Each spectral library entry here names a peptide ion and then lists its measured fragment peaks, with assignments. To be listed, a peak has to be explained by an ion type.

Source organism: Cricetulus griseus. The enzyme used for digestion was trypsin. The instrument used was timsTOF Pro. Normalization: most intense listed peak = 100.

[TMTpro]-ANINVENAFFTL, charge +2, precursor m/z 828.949
120.082	48	imm F
221.130	8	internal FT-CO
226.083	9	internal EN-H2O
229.116	4	internal VE
233.152	8	y2
244.093	6	internal EN
249.124	4	internal FT
343.160	3	internal NVE
362.207	2	y3-H2O
376.251	2	b1
396.190	2	internal FFT
490.292	14	b2
575.385	4	a3
603.374	18	b3
689.422	2	a4
700.401	2	b4-NH3
717.418	56	b4
788.491	6	a5
816.488	55	b5
928.507	5	b6-NH3
945.529	37	b6
1042.536	8	b7-NH3
1059.575	18	b7
1113.585	10	b8-NH3
1130.613	100	b8
1260.647	4	b9-NH3
1277.680	8	b9
Confidence: high, 99%